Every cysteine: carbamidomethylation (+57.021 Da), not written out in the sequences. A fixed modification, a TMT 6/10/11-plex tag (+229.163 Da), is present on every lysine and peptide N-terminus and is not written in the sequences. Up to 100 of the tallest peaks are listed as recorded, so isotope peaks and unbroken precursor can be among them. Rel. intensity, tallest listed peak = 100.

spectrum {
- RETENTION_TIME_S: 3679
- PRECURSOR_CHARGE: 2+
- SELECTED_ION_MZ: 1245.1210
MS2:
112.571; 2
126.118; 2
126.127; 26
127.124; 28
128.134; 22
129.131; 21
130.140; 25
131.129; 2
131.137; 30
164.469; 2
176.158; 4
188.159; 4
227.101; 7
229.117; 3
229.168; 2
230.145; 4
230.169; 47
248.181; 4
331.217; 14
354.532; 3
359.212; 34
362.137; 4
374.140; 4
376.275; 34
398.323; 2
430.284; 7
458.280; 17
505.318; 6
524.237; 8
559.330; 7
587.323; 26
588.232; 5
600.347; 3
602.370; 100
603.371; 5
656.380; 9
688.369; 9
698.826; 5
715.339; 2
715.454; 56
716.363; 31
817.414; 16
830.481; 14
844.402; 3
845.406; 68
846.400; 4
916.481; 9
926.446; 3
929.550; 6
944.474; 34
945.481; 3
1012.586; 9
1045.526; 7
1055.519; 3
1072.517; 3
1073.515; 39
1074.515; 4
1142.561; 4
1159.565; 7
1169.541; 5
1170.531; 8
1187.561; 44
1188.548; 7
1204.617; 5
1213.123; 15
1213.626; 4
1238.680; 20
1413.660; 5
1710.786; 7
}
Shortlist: {"EVEEEVENPEM(ox)VDLPEK": "confident, 99%"}
Formula: C101[13C]8H175N21[15N]2O40S | Monoisotopic mass: 2488.2296 Da | Precursor mass error: -0.9 ppm | Intensity explained: 91% | Bonds covered: 15 of 16 | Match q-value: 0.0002 | Protein's organism: Mus musculus | Residues whose order the peaks leave open: P9-E10
Peaks accounted for: tag reporter 126.118, tag reporter 126.127, tag reporter 127.124, tag reporter 128.134, tag reporter 129.131, tag reporter 130.140, tag reporter 131.137, int. PE 227.101, int. VE 229.117, whole tag 230.169, a1 331.217, b1 359.212, int. M(ox)VD 362.137, int. PEM(ox) 374.140, y1 376.275, a2 430.284, b2 458.280, y2 505.318, a3 559.330, b3 587.323, int. PEM(ox)VD 588.232, y3 602.370, y3 isotope 603.371, a4 688.369, y4 715.454, b4 716.363, a5 817.414, y5 830.481, b5 845.406, a6 916.481, y6 929.550, b6 944.474, b6 isotope 945.481, y7-CH4SO 1012.586, a7 1045.526, b7 1073.515, b7 isotope 1074.515, a8 1159.565, b8-H2O 1169.541, b8-NH3 1170.531, b8 1187.561, precursor-CH4SO++ 1213.123, precursor-CH4SO++ isotope 1213.626, y9-CH4SO 1238.680, b10 1413.660, b13-CH4SO 1710.786

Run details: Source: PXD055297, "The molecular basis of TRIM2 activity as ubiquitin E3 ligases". Species listed for the study: Homo sapiens and Mus musculus. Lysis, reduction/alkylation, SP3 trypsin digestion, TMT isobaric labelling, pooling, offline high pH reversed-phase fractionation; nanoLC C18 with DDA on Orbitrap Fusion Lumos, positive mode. The enzyme used for digestion was trypsin. The fragments were produced by HCD.